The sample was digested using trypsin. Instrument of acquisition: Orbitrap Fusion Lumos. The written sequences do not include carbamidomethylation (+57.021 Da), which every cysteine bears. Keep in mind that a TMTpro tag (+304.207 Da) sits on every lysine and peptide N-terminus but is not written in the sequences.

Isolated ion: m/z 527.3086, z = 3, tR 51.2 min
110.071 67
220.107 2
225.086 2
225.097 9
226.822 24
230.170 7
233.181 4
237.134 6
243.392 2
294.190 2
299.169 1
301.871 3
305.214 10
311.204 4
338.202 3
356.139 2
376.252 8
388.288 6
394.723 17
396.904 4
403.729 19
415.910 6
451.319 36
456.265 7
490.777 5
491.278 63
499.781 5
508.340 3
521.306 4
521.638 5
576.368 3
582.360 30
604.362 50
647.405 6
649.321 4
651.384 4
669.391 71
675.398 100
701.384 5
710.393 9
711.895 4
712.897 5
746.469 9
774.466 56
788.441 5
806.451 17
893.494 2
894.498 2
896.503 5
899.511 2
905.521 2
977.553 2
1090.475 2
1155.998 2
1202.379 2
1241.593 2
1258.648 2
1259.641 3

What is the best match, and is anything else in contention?
ADIAVHSMK
Assignment confidence: almost certain

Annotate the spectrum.
451.319 [y1]; 582.360 [y2]; 669.391 [y3]; 806.451 [y4]; 403.729 [y4²⁺]; 905.521 [y5]; 376.252 [b1]; 491.278 [b2]; 604.362 [b3]; 675.398 [b4]; 774.466 [b5]; 456.265 [b6²⁺]; 499.781 [b7²⁺]; 651.384 [y3-H2O]; 788.441 [y4-H2O]; 394.723 [y4-H2O²⁺]; 490.777 [b7-H2O²⁺]; 576.368 [a3]; 647.405 [a4]; 746.469 [a5]; 521.306 [prec-H2O³⁺]; 521.638 [prec-NH3³⁺]; 225.097 [internal-HS]; 237.134 [internal-VH]; 356.139 [internal-HSM]; 110.071 [imm(H)]; 305.214 [cleaved tag]

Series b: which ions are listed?
b1, b2, b3, b4, b5, b6 and b7.

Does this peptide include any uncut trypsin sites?
No missed cleavages.

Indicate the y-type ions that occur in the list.
y1, y2, y3, y4 and y5.